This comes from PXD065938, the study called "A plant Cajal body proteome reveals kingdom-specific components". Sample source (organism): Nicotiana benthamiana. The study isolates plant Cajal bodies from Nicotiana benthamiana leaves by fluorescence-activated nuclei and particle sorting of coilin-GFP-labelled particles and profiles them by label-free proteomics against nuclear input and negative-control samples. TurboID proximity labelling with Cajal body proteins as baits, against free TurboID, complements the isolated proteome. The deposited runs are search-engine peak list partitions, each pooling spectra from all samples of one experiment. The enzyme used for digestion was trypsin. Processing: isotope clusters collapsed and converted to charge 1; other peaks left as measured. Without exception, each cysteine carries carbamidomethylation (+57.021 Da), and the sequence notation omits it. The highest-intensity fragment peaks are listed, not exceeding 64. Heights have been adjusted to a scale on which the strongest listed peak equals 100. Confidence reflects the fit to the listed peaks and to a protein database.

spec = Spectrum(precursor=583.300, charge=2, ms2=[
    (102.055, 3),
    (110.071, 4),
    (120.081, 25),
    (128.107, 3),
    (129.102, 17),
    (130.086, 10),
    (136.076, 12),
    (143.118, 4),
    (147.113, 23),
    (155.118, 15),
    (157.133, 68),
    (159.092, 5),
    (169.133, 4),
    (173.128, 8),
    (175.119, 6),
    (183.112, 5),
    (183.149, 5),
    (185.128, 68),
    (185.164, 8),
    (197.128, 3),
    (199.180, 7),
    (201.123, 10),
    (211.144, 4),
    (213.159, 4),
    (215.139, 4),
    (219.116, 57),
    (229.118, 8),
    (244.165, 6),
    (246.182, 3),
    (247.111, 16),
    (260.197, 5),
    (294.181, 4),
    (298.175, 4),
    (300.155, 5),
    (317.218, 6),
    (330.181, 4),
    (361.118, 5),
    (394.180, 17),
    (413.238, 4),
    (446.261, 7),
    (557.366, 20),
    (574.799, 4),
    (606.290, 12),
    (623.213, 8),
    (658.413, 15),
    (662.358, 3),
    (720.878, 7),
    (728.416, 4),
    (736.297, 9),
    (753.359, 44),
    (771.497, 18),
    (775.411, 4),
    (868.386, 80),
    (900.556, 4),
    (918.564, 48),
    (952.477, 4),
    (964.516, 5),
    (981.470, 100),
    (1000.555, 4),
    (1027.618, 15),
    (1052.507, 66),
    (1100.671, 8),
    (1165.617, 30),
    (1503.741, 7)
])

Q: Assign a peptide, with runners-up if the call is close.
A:
1) IALDFCEAVK [confident, 99%]

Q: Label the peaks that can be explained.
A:
immonium E	102.055
immonium F	120.081
y1-H2O	129.102
y1-NH3	130.086
y1	147.113
a2	157.133
b2	185.128
internal LD-CO	201.123
internal LD	229.118
y2	246.182
internal ALD	300.155
y3	317.218
internal CEA	361.118
b4	413.238
y4	446.261
y5	606.290
y6	753.359
y7	868.386
y8	981.470
y9	1052.507